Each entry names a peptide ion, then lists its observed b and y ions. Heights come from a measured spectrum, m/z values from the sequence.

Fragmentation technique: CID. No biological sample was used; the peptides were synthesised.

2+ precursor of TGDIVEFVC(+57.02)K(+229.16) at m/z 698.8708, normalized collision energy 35
274.1034 9 b3+
376.2757 37 y1+
387.1874 9 b4+
486.2558 26 b5+
505.7808 10 y6++
536.3064 100 y2+
562.3228 3 y7++
615.2985 21 b6+
619.8362 3 y8++
635.3748 51 y3+
648.3470 10 y9++
762.3668 23 b7+
782.4432 50 y4+
861.4352 59 b8+
911.4858 69 y5+
1010.5542 25 y6+
1021.4659 22 b9+
1123.6383 1 y7+
1238.6653 3 y8+

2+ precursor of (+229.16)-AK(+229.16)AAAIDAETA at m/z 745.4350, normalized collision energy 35
301.2073 2 b1+
436.2919 12 b5++
492.8340 14 b6++
550.3474 87 b7++
585.8660 38 b8++
595.3349 2 y10++
619.2933 2 y6+
650.3873 100 b9++
658.4652 15 b2+
690.3304 4 y7+
700.9111 66 b10++
729.5023 12 b3+
800.5394 3 b4+
871.5765 7 b5+
984.6606 5 b6+
1099.6876 4 b7+
1170.7247 1 b8+
1189.6626 1 y10+
1299.7672 2 b9+

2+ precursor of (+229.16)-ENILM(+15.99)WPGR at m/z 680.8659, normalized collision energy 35
232.1404 4 y2+
258.1399 6 y4++
329.1932 59 y3+
331.6576 26 y5++
359.2128 64 b1+
444.7416 3 y7++
473.2557 56 b2+
501.7631 3 y8++
515.2725 54 y4+
586.3398 86 b3+
662.3079 26 y5+
699.4238 100 b4+
775.3920 38 y6+
846.4592 85 b5+
888.4760 18 y7+
1002.5189 49 y8+
1032.5386 79 b6+
1186.6128 19 b8+

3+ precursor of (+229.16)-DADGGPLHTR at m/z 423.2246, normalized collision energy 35
175.1190 12 y1+
207.1164 7 y3++
263.6584 2 y4++
276.1666 17 y2+
312.1848 50 y5++
340.6956 14 y6++
345.1971 9 b1+
369.2063 100 y7++
413.2256 61 y3+
416.2343 10 b2+
462.2383 6 y9++
496.7536 12 b8++
526.3096 17 y4+
531.2612 73 b3+
547.2774 8 b9++
588.2827 9 b4+
623.3624 11 y5+
645.3041 53 b5+
680.3839 1 y6+
737.4053 1 y7+
855.4410 8 b7+

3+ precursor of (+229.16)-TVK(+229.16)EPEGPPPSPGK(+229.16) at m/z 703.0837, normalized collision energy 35
265.6786 5 y3++
331.2179 3 b1+
357.7210 2 y5++
376.2757 7 y1+
394.2757 7 b3++
406.2474 31 y6++
430.2863 5 b2+
433.2972 10 y2+
454.7738 37 y7++
458.7970 61 b4++
483.2845 5 y8++
507.3234 3 b5++
530.3500 53 y3+
547.8058 3 y9++
571.8447 100 b6++
596.3322 7 y10++
600.3555 58 b7++
617.3820 12 y4+
648.8818 66 b8++
714.4348 32 y5+
787.5442 5 b3+
789.4506 29 b11++
811.4875 53 y6+
839.4824 5 y12++
889.0167 10 y13++
908.5403 22 y7+
916.5868 15 b4+
965.5618 34 y8+
1142.6821 10 b6+
1191.6571 17 y10+
1199.7036 22 b7+
1296.7563 2 b8+
1577.8939 2 b11+